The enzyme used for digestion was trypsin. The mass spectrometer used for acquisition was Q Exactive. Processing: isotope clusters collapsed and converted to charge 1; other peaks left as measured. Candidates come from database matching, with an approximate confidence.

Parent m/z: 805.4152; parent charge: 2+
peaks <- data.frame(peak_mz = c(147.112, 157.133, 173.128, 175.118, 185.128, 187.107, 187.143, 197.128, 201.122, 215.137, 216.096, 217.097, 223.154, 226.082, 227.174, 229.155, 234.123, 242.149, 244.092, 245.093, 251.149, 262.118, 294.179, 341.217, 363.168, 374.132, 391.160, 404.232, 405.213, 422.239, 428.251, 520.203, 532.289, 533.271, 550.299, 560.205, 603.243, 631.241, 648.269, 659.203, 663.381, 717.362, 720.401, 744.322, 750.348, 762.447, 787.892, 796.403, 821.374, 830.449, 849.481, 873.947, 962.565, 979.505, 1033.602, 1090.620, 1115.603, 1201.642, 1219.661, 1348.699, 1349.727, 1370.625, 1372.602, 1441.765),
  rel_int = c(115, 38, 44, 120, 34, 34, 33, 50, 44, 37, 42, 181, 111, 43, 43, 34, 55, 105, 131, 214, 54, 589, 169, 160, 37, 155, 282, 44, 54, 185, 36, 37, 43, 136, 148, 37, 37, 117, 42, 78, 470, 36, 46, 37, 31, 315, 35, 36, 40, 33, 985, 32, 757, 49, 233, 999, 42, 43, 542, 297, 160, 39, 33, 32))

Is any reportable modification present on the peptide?
Nope.

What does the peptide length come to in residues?
Its length is 14 residues.

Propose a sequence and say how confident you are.
FNEEGALSVLQQFK
Probability: 99%

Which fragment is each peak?
147.112 = y1, 157.133 = internal AL-CO, 173.128 = internal LS-CO, 185.128 = internal AL, 187.107 = internal SV, 201.122 = internal LS, 216.096 = internal NE-CO, 226.082 = internal NE-H2O, 234.123 = a2, 242.149 = internal LQ, 244.092 = internal NE, 245.093 = b2-NH3, 262.118 = b2, 294.179 = y2, 341.217 = internal VLQ, 363.168 = a3, 374.132 = b3-NH3, 391.160 = b3, 405.213 = y3-NH3, 422.239 = y3, 428.251 = internal SVLQ, 520.203 = b4, 532.289 = y4-H2O, 533.271 = y4-NH3, 550.299 = y4, 560.205 = b5-NH3, 631.241 = b6-NH3, 648.269 = b6, 663.381 = y5, 744.322 = b7-NH3, 762.447 = y6, 796.403 = prec-H2O++, 849.481 = y7, 962.565 = y8, 1033.602 = y9, 1090.620 = y10, 1201.642 = y11-H2O, 1219.661 = y11, 1348.699 = y12

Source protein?
Heterogeneous nuclear ribonucleoprotein R (HNRNPR, O43390), residues 71 to 84.

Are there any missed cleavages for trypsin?
Missed sites: 0.

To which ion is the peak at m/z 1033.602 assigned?
m/z 1033.602: y9, the last 9 residues (ALSVLQQFK), charge 1+.